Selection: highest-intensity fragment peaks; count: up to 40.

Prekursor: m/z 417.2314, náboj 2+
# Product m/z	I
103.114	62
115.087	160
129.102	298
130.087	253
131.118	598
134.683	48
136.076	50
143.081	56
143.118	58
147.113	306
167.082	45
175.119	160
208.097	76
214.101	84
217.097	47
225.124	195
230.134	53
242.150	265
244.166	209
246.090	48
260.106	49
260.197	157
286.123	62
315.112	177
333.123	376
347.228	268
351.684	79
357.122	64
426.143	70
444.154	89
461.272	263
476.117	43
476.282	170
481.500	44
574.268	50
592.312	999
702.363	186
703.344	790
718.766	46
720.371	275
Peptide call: LQMNSLK
Match confidence: 99%
Molecular formula: C35H64N10O11S
Matched intensity: 69%
Observed mass: 832.448 Da
Cleavage: one end was not made by the enzyme
Annotated peaks: 592.312 = y5, 703.344 = y6-NH3, 333.123 = int. MNS, 147.113 = y1, 129.102 = y1-H2O, 720.371 = y6, 347.228 = y3, 242.150 = b2, 461.272 = y4, 130.087 = y1-NH3, 225.124 = b2-NH3, 702.363 = y6-H2O, 315.112 = int. MNS-H2O, 260.197 = y2, 351.684 = y6-H2O++, 574.268 = b5, 260.106 = int. QM, 246.090 = int. MN

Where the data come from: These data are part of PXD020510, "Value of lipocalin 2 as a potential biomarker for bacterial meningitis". Sample from Homo sapiens. CSF (50 uL) digested with heat-stable immobilized trypsin (SMART digest), desalted on SOLAu plates; label-free nanoUHPLC-MS/MS on Q Exactive HF, 60 min gradient, top-12 HCD DDA; pooled QC injected every 10 samples. The sample: material: cerebrospinal fluid. The proteins underwent trypsin digestion. Instrument of acquisition: Q Exactive HF.